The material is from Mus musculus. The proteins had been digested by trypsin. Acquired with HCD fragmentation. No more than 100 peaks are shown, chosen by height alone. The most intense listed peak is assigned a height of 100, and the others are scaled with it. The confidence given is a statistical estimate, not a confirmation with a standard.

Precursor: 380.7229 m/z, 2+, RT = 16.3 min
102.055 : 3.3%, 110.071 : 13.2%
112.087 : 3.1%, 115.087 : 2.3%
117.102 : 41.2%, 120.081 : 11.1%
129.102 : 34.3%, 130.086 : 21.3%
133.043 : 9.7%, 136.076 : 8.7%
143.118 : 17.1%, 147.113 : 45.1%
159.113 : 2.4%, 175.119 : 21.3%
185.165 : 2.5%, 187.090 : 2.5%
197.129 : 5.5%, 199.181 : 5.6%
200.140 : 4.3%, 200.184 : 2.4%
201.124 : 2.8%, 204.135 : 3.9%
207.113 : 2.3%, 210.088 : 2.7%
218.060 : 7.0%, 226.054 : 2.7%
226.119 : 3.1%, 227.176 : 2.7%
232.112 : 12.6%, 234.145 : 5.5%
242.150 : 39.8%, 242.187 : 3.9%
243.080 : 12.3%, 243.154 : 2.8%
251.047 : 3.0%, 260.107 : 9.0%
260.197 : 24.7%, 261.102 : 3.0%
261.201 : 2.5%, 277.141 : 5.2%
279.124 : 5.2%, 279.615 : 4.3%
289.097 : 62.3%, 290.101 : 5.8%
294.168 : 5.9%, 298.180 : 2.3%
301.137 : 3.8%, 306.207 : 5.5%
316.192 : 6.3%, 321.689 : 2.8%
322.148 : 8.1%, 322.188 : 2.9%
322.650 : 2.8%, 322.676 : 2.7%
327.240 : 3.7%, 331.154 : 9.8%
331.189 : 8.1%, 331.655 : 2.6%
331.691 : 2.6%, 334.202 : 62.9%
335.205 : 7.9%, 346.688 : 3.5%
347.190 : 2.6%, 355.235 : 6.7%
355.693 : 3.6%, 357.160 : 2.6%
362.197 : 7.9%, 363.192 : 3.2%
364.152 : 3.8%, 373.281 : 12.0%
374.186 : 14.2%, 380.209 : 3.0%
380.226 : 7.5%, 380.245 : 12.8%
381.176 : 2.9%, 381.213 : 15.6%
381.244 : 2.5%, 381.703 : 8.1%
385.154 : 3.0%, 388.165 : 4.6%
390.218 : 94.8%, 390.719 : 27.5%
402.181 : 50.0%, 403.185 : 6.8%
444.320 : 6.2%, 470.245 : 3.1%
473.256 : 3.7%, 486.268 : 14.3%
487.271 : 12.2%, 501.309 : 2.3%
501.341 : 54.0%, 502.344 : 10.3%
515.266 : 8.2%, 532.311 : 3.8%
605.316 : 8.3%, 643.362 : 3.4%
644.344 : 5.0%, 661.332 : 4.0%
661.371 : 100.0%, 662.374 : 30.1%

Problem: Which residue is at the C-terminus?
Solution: That is lysine (K).

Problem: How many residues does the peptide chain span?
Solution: Its length is 7 residues.

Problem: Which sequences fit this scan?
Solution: VC[+57.0215]GALIK
Match confidence: near certain, 99%

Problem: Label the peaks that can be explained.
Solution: 147.113 -> y1; 260.197 -> y2; 373.281 -> y3; 444.320 -> y4; 501.341 -> y5; 661.371 -> y6; 331.189 -> y6^2; 260.107 -> b2; 388.165 -> b4; 129.102 -> y1-H2O; 130.086 -> y1-NH3; 242.187 -> y2-H2O; 644.344 -> y6-NH3; 322.676 -> y6-NH3^2; 232.112 -> a2; 242.150 -> internal GAL; 289.097 -> internal C[+57.0215]GA; 355.235 -> internal GALI; 402.181 -> internal C[+57.0215]GAL; 133.043 -> immonium C(cam); 243.154 -> internal GAL+i; 261.201 -> y2+i; 290.101 -> internal C[+57.0215]GA+i; 331.691 -> y6^2+i; 403.185 -> internal C[+57.0215]GAL+i; 502.344 -> y5+i; 662.374 -> y6+i

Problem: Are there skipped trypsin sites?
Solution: Zero missed sites.

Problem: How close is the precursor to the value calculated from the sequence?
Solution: That is an error of -0.1 ppm, since the calculated m/z is 380.7229.

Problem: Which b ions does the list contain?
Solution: b2 and b4.